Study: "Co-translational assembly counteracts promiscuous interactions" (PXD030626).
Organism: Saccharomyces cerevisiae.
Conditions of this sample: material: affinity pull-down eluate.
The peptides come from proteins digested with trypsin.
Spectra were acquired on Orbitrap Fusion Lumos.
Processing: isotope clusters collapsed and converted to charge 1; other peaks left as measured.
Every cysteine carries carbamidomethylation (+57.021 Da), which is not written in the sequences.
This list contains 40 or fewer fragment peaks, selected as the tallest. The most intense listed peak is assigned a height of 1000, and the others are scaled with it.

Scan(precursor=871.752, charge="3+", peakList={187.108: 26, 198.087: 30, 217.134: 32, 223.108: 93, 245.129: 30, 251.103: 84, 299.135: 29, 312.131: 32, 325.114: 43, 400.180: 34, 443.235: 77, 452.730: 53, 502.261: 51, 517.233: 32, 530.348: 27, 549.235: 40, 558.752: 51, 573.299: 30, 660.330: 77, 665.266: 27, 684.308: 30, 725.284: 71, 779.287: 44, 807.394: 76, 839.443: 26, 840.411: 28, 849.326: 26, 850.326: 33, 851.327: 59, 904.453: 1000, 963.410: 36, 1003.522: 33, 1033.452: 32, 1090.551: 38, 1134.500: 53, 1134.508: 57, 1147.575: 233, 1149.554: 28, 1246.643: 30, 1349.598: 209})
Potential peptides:
- SPTSNFTTNTTQSVGSVPFSAPTER (90%)
Mods: none
Elemental formula: C111H173N31O42
Calculated mass: 2612.2354 Da
Bonds covered: 9 of 24
Observed mass: 2612.234 Da
Peak labels: 904.45 = y8 | 1147.58 = y11 | 1349.60 = b13-H2O | 660.33 = y6 | 807.39 = y7 | 1134.51 = b11-H2O | 452.73 = y8++ | 502.26 = y4 | 1090.55 = y10 | 400.18 = int. PTSN | 1003.52 = y9 | 1033.45 = b10-H2O | 217.13 = int. PF-CO | 573.30 = y5 | 1246.64 = y12 | 245.13 = int. PF | 187.11 = int. SV